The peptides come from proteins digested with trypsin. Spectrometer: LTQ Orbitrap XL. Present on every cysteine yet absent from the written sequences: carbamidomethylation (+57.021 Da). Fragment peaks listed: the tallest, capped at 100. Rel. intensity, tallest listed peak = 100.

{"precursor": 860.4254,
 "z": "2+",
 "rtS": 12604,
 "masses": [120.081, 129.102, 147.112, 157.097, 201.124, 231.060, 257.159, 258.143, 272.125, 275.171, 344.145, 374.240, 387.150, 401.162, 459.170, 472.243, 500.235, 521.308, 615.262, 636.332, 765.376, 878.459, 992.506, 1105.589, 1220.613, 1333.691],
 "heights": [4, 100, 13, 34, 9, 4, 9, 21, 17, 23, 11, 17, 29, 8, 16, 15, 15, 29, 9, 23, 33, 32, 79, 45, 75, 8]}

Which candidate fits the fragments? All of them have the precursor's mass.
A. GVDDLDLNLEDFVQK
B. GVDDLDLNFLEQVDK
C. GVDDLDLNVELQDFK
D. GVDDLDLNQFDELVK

Option A, GVDDLDLNLEDFVQK.

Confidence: high
Matched peaks:
147.11 → y1 +K
275.17 → y2 +Q
374.24 → y3 +V
521.31 → y4 +F
636.33 → y5 +D
765.38 → y6 +E
878.46 → y7 +L
992.51 → y8 +N
1105.59 → y9 +L
1220.61 → y10 +D
1333.69 → y11 +L
157.10 → b2 +GV
272.13 → b3 +D
387.15 → b4 +D
500.24 → b5 +L
615.26 → b6 +D
257.16 → y2-H2O
258.14 → y2-NH3
129.10 → a2
472.24 → a5
231.06 → internal DD
344.15 → internal DDL
459.17 → internal DDLD
120.08 → immonium F